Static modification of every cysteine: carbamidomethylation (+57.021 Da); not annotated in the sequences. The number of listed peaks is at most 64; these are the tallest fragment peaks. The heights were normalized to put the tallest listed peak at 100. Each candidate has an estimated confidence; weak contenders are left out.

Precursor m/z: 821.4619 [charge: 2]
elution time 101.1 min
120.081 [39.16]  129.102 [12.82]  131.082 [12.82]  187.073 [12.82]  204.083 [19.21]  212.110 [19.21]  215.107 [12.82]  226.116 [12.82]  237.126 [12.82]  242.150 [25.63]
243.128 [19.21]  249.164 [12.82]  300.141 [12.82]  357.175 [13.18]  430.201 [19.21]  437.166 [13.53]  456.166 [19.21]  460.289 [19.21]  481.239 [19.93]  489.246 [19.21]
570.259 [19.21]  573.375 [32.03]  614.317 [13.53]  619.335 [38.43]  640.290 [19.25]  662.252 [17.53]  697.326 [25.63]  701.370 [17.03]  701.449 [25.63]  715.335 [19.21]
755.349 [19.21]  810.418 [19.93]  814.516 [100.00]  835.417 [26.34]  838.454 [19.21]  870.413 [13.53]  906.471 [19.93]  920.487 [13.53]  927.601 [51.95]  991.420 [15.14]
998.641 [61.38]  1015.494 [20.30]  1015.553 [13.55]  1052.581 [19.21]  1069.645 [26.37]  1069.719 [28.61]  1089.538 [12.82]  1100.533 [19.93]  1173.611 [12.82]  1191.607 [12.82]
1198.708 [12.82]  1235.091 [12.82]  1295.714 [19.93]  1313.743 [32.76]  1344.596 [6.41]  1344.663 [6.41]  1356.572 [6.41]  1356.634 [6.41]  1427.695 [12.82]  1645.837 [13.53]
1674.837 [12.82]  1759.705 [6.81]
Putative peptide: GLGTDEAAILQLLTAR, 0.99
Modifications: none
Monoisotopic mass: 1640.9097 Da
Explained intensity: 30%
Backbone bonds with an ion: 8 of 15
Measured neutral mass: 1640.909 Da
Peak annotations: 460.289 (y4) | 573.375 (y5) | 814.516 (y7) | 927.601 (y8) | 998.641 (y9) | 1198.708 (y11) | 1313.743 (y12) | 715.335 (b8) | 1295.714 (b13) | 697.326 (b8-H2O)

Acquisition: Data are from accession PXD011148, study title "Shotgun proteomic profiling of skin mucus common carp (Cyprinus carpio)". This one is from Cyprinus carpio. Protein cleavage by trypsin. What were the spectra measured on? TripleTOF 5600.